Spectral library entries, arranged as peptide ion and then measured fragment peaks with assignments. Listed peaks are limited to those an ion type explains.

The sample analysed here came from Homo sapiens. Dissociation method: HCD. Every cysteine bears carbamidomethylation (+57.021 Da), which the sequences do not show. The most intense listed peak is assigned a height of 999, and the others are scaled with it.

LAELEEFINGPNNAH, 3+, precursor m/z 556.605
> MZ 102.055 | intensity 154 | id imm. E
> MZ 110.072 | intensity 252 | id imm. H
> MZ 120.081 | intensity 999 | id imm. F
> MZ 156.077 | intensity 395 | id y1
> MZ 157.134 | intensity 334 | id a2
> MZ 185.128 | intensity 535 | id b2
> MZ 201.087 | intensity 151 | id int. AE
> MZ 215.139 | intensity 199 | id int. EL-CO
> MZ 227.114 | intensity 164 | id y2
> MZ 228.134 | intensity 75 | id int. IN
> MZ 243.133 | intensity 248 | id int. EL
> MZ 259.091 | intensity 159 | id int. EE
> MZ 276.630 | intensity 282 | id y5^2
> MZ 305.141 | intensity 110 | id y6^2
> MZ 314.171 | intensity 432 | id b3
> MZ 341.156 | intensity 112 | id y3
> MZ 354.164 | intensity 78 | id int. ELE-H2O
> MZ 372.177 | intensity 202 | id int. ELE
> MZ 397.184 | intensity 121 | id int. PNNA
> MZ 406.162 | intensity 95 | id int. EEF
> MZ 427.252 | intensity 82 | id b4
> MZ 443.213 | intensity 146 | id int. AELE
> MZ 455.199 | intensity 161 | id y4
> MZ 519.242 | intensity 80 | id int. LEEF
> MZ 552.253 | intensity 362 | id y5
> MZ 609.274 | intensity 453 | id y6
> MZ 685.340 | intensity 307 | id b6
> MZ 706.288 | intensity 460 | id y7-NH3
> MZ 723.317 | intensity 569 | id y7
> MZ 819.371 | intensity 98 | id y8-NH3
> MZ 832.411 | intensity 187 | id b7
Confidence in the match: firm, 99%

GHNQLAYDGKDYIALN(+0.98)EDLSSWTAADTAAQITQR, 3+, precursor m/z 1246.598
> MZ 136.076 | intensity 143 | id imm. Y
> MZ 167.093 | intensity 129 | id a2
> MZ 175.119 | intensity 429 | id y1
> MZ 195.088 | intensity 508 | id b2
> MZ 309.129 | intensity 127 | id b3
> MZ 356.192 | intensity 113 | id int. NQL
> MZ 404.225 | intensity 531 | id y3
> MZ 437.189 | intensity 188 | id b4
> MZ 533.246 | intensity 97 | id b5-NH3
> MZ 550.272 | intensity 397 | id b5
> MZ 621.309 | intensity 523 | id b6
> MZ 645.366 | intensity 180 | id y5
> MZ 716.403 | intensity 358 | id y6
> MZ 784.371 | intensity 155 | id b7
> MZ 787.442 | intensity 194 | id y7
> MZ 888.490 | intensity 522 | id y8
> MZ 899.400 | intensity 573 | id b8
> MZ 952.452 | intensity 143 | id b17^2
> MZ 1003.517 | intensity 739 | id y9
> MZ 1009.964 | intensity 198 | id b18^2
> MZ 1066.505 | intensity 141 | id b19^2
> MZ 1074.556 | intensity 916 | id y10
> MZ 1110.021 | intensity 87 | id b20^2
> MZ 1145.590 | intensity 999 | id y11
> MZ 1288.098 | intensity 168 | id b23-H2O^2
> MZ 1432.714 | intensity 410 | id y13
> MZ 1475.704 | intensity 157 | id b13
> MZ 1519.738 | intensity 169 | id y14
> MZ 1546.729 | intensity 105 | id b14
> MZ 1606.774 | intensity 196 | id y15
> MZ 1834.899 | intensity 118 | id y17
Confidence in the match: firm, 99%

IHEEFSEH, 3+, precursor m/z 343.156
> MZ 102.055 | intensity 94 | id imm. E
> MZ 110.072 | intensity 563 | id imm. H
> MZ 120.081 | intensity 965 | id imm. F
> MZ 156.077 | intensity 999 | id y1
> MZ 186.579 | intensity 16 | id y3^2
> MZ 223.155 | intensity 45 | id a2
> MZ 251.150 | intensity 331 | id b2
> MZ 267.109 | intensity 227 | id y2-H2O
> MZ 285.119 | intensity 110 | id y2
> MZ 354.140 | intensity 35 | id y3-H2O
> MZ 362.181 | intensity 32 | id b3-H2O
> MZ 372.151 | intensity 390 | id y3
> MZ 378.140 | intensity 88 | id int. HEE-H2O
> MZ 380.193 | intensity 306 | id b3
> MZ 396.152 | intensity 69 | id int. HEE
> MZ 448.680 | intensity 25 | id y7-H2O^2
> MZ 457.686 | intensity 30 | id y7^2
> MZ 481.240 | intensity 40 | id a4
> MZ 491.225 | intensity 33 | id b4-H2O
> MZ 509.236 | intensity 170 | id b4
> MZ 519.219 | intensity 37 | id y4
Confidence in the match: firm, 99%